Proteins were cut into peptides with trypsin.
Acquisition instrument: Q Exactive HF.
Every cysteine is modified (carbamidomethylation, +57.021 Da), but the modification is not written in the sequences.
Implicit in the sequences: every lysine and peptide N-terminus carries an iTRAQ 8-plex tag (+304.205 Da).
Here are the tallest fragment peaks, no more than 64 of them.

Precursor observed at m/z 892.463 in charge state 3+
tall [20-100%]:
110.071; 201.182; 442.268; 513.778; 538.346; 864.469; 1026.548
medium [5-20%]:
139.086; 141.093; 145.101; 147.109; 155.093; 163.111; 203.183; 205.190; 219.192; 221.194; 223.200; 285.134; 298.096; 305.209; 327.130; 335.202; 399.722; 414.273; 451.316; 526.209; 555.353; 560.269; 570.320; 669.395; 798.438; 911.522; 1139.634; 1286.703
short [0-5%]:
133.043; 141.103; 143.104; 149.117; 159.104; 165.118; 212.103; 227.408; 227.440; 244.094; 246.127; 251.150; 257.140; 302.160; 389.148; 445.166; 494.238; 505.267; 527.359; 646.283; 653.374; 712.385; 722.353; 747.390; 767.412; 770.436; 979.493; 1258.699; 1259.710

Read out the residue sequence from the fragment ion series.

The neutral mass of the precursor (m/z 892.463, 3+) is 2674.367 Da.

The y ions, taken from the C-terminus, build up from water plus a proton (19.018):
y1 451.316: +432.298 = K(+304.21)
y2 538.346: +87.030 = S
y3 653.374: +115.028 = D
y4 767.412: +114.038 = N
y5 864.469: +97.057 = P
y6 979.493: +115.024 = D
Last y -> MH+ (whole peptide): 1695.88 = a gap (residues unknown)

b ions in order from the N-terminus, measured from a proton (1.007):
b1 442.268: +441.261 = H with the terminal +304.21
b2 555.353: +113.085 = L/I
b3 669.395: +114.042 = N
b4 798.438: +129.043 = E
b5 911.522: +113.084 = L/I
b6 1026.548: +115.026 = D
b7 1139.634: +113.086 = L/I
b8 1286.703: +147.069 = F

b 1286.703 plus y 979.493 differs from the neutral mass plus two protons by 410.19 = a gap (residues unknown)

Result: HLNELDLF<410.19>DPNDSK, incomplete where a mass is shown. I and L are not distinguished.

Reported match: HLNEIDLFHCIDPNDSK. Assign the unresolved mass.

410.19: HC[Carbamidomethyl]I, 410.174 by calculation
Calculated mass 2674.363 Da; observed 2674.367 Da.

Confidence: very strong
Fragment ions: 451.316: y1+, 538.346: y2+, 653.374: y3+, 767.412: y4+, 864.469: y5+, 979.493: y6+, 442.268: b1+, 555.353: b2+, 669.395: b3+, 335.202: b3++, 798.438: b4+, 399.722: b4++, 911.522: b5+, 1026.548: b6+, 513.778: b6++, 1139.634: b7+, 570.320: b7++, 1286.703: b8+, 712.385: b9++, 505.267: b6-NH3++, 414.273: a1+, 527.359: a2+, 1258.699: a8+, 212.103: int(PN), 244.094: int(NE), 257.140: int(FH-CO), 285.134: int(FH), 298.096: int(HC), 327.130: int(DPN), 389.148: int(CID), 445.166: int(FHC), 526.209: int(HCID), 110.071: Imm-H, 133.043: Imm-C(cam), 305.209: cleaved tag, 1259.710: a8+ iso1